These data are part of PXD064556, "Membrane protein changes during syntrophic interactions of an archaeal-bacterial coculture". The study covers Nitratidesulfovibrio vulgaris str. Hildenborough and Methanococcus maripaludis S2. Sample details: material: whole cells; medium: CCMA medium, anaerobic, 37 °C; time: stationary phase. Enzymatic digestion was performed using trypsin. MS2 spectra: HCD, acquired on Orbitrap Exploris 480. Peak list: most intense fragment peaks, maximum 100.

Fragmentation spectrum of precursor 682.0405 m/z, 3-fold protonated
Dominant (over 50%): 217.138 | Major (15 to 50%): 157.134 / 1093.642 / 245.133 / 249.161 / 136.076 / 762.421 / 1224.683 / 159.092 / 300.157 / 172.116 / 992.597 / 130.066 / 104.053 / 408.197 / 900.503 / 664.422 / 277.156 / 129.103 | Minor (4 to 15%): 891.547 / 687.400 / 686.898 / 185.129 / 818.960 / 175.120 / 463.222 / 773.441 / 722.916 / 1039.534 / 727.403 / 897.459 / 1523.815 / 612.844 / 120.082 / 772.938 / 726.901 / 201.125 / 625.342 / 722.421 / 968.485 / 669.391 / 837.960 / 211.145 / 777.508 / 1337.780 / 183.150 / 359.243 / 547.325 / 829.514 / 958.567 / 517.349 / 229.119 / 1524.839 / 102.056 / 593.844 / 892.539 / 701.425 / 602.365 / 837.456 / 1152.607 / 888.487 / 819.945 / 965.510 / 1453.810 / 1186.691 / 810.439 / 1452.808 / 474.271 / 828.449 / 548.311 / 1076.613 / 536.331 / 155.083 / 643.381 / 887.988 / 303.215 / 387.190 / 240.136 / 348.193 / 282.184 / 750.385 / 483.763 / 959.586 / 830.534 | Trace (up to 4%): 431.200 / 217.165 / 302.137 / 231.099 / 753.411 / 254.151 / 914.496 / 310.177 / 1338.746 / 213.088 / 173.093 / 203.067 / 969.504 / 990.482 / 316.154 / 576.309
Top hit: MIYIADLMTTNLFTLKR (0.99)
Modified residues: none; Theoretical neutral mass: 2043.0897 Da; Error: +4.9 ppm; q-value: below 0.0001; Taxon: Nitratidesulfovibrio vulgaris; Precursor neutral mass: 2043.100 Da; Stretches of unproven order: M1-I2, T14-L15
Labelled peaks: M immonium (104.05), F immonium (120.08), Y immonium (136.08), internal IA-CO (157.13), y1 (175.12), internal IA (185.13), internal DL-CO (201.13), a2 (217.14), internal DL (229.12), b2 (245.13), internal IY-CO (249.16), internal IY (277.16), internal IAD (300.16), y2 (303.22), internal YIA (348.19), b3 (408.20), internal ADLM (431.20), internal YIAD (463.22), y4 (517.35), y9²⁺ (547.33), y10²⁺ (612.84), y5 (664.42), y11²⁺ (669.39), y12²⁺ (726.90), y12²⁺ isotope (727.40), y13-H2O²⁺ (753.41), y13²⁺ (762.42), y6 (777.51), y14-NH3²⁺ (810.44), y14²⁺ (818.96), y7 (891.55), y15²⁺ (900.50), y8 (992.60), y9-NH3 (1076.61), y9 (1093.64), y10 (1224.68), y11 (1337.78), y12 (1452.81), y12 isotope (1453.81), y13 (1523.82)
Probable co-eluting peptide: IPLAAFFEGLER, charge 2, m/z 681.88; its peaks: b2 (211.15), y4 (474.27), y6 (750.39), y8 (968.49), y10 (1152.61)